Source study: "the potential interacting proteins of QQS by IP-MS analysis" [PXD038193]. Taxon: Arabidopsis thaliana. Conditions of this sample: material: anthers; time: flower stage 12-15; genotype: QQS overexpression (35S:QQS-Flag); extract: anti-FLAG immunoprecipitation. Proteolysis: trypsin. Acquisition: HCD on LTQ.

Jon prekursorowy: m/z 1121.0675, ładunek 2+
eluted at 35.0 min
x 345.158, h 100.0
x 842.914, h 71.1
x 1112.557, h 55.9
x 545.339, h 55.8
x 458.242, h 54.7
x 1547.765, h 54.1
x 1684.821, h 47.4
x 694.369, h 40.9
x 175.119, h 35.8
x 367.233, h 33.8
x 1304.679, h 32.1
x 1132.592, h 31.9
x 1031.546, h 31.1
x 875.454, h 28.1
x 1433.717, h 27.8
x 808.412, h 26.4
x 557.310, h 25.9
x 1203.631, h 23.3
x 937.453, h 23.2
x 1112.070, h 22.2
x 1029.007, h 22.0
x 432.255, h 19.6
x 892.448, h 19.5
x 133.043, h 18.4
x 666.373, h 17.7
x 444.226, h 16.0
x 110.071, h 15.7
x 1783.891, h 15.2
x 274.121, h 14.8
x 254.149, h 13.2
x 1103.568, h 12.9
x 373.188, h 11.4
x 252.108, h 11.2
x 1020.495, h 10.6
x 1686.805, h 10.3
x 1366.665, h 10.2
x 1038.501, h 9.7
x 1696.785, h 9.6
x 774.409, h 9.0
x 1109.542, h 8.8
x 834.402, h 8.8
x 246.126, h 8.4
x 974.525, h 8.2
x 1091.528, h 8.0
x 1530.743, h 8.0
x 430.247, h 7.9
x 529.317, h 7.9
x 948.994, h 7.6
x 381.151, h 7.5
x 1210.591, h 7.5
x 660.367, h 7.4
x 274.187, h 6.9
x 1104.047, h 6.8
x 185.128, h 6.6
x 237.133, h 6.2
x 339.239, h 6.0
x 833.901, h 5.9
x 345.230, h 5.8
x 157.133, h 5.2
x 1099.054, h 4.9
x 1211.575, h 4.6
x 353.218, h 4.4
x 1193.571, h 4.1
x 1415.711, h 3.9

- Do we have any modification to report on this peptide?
  Yes. Mods: carbamidomethylation on C3.

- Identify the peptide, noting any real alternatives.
  AIC[Carbamidomethyl]IVHNETATGVTNDISAVR (high)

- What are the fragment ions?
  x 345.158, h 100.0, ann b3
x 842.914, h 71.1, ann y16++
x 1112.557, h 55.9, ann prec-NH3++
x 545.339, h 55.8, ann y5
x 458.242, h 54.7, ann b4
x 1547.765, h 54.1, ann y15
x 1684.821, h 47.4, ann y16
x 694.369, h 40.9, ann b6
x 175.119, h 35.8, ann y1
x 367.233, h 33.8, ann ?
x 1304.679, h 32.1, ann y13
x 1132.592, h 31.9, ann y11
x 1031.546, h 31.1, ann y10
x 875.454, h 28.1, ann y8
x 1433.717, h 27.8, ann y14
x 808.412, h 26.4, ann b7
x 557.310, h 25.9, ann b5
x 1203.631, h 23.3, ann y12
x 937.453, h 23.2, ann b8
x 1112.070, h 22.2, ann prec-H2O++
x 1029.007, h 22.0, ann y19++
x 432.255, h 19.6, ann y4
x 892.448, h 19.5, ann y17++
x 133.043, h 18.4, ann immonium C(cam)
x 666.373, h 17.7, ann a6
x 444.226, h 16.0, ann ?
x 110.071, h 15.7, ann immonium H
x 1783.891, h 15.2, ann y17
x 274.121, h 14.8, ann IC[Carbamidomethyl] internal
x 254.149, h 13.2, ann ?
x 1103.568, h 12.9, ann ?
x 373.188, h 11.4, ann C[Carbamidomethyl]IV internal
x 252.108, h 11.2, ann HN internal
x 1020.495, h 10.6, ann b9-H2O
x 1686.805, h 10.3, ann ?
x 1366.665, h 10.2, ann b13
x 1038.501, h 9.7, ann b9
x 1696.785, h 9.6, ann b16
x 774.409, h 9.0, ann y7
x 1109.542, h 8.8, ann b10
x 834.402, h 8.8, ann y16-NH3++
x 246.126, h 8.4, ann IC[Carbamidomethyl]-CO internal
x 974.525, h 8.2, ann y9
x 1091.528, h 8.0, ann b10-H2O
x 1530.743, h 8.0, ann y15-NH3
x 430.247, h 7.9, ann a4
x 529.317, h 7.9, ann a5
x 948.994, h 7.6, ann y18++
x 381.151, h 7.5, ann HNE internal
x 1210.591, h 7.5, ann b11
x 660.367, h 7.4, ann y6
x 274.187, h 6.9, ann y2
x 1104.047, h 6.8, ann ?
x 185.128, h 6.6, ann b2
x 237.133, h 6.2, ann VH internal
x 339.239, h 6.0, ann ?
x 833.901, h 5.9, ann y16-H2O++
x 345.230, h 5.8, ann ?
x 157.133, h 5.2, ann a2
x 1099.054, h 4.9, ann ?
x 1211.575, h 4.6, ann ?
x 353.218, h 4.4, ann ?
x 1193.571, h 4.1, ann ?
x 1415.711, h 3.9, ann y14-H2O